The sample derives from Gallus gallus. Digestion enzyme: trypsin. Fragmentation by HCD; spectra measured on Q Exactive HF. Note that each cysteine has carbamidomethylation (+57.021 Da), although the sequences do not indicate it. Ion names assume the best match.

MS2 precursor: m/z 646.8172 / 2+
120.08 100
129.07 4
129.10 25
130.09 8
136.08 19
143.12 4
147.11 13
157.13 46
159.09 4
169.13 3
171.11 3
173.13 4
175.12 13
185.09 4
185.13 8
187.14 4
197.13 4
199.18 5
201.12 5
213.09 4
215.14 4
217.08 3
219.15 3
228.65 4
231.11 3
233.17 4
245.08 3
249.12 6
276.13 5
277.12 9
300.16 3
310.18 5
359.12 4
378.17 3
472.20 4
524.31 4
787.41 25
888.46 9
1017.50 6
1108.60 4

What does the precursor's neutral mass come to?
1291.620 Da, which is the difference m/z − 1.00728 multiplied by 2.

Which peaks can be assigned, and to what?
120.08: immonium F | 129.07: b2 | 159.09: immonium W | 175.12: y1 | 185.09: int(PS) | 249.12: int(FE-CO) | 276.13: b3 | 277.12: int(FE) | 378.17: int(FET) | 787.41: y6 | 888.46: y7 | 1017.50: y8

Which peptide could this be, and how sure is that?
GAFETPSWLER - 99%

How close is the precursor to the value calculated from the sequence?
Referenced to the computed m/z of 646.8171, the error is +0.1 ppm.

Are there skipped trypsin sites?
No missed cleavages.

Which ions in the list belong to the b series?
b2 and b3.

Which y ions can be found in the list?
y1, y6, y7 and y8.